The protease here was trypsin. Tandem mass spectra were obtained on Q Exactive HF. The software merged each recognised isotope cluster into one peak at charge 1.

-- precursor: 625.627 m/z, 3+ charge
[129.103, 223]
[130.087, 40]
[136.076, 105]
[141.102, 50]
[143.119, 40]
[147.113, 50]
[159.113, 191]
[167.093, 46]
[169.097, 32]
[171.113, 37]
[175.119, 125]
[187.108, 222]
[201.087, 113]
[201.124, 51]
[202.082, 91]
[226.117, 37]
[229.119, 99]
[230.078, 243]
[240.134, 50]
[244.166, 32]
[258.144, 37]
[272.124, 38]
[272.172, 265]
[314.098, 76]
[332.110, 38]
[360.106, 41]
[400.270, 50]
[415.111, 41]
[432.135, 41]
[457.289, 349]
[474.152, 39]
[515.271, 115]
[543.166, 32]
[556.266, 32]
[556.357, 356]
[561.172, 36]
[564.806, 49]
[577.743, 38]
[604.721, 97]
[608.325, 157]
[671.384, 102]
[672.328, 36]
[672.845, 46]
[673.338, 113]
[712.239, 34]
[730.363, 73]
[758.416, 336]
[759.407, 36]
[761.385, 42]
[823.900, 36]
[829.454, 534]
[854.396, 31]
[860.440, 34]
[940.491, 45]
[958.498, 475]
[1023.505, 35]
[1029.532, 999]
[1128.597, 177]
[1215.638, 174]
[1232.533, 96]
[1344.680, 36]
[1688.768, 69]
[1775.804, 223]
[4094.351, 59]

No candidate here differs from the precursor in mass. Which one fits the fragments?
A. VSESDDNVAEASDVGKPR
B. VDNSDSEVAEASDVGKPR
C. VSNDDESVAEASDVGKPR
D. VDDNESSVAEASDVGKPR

C; VSNDDESVAEASDVGKPR. b and y ions matched in the spectrum: 16 for A, 17 for B, 21 for C and 16 for D.

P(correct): 0.99
Peak annotations:
mz,ion
143.119,int VA-CO
159.113,a2
169.097,b2-H2O
171.113,int VA
175.119,y1
187.108,b2
201.087,int AE
202.082,int SN
230.078,int ND
240.134,int SVA-H2O
258.144,int SVA
272.124,int AEA
272.172,y2
314.098,int DES-H2O
332.110,int DES
360.106,int DDE
400.270,y3
432.135,int SNDD
457.289,y4
515.271,y10++
556.357,y5
564.806,y11++
608.325,y12++
671.384,y6
672.845,y13++
730.363,y14++
758.416,y7
829.454,y8
940.491,y9-H2O
958.498,y9
1029.532,y10
1128.597,y11
1215.638,y12
1344.680,y13
1688.768,y16
1775.804,y17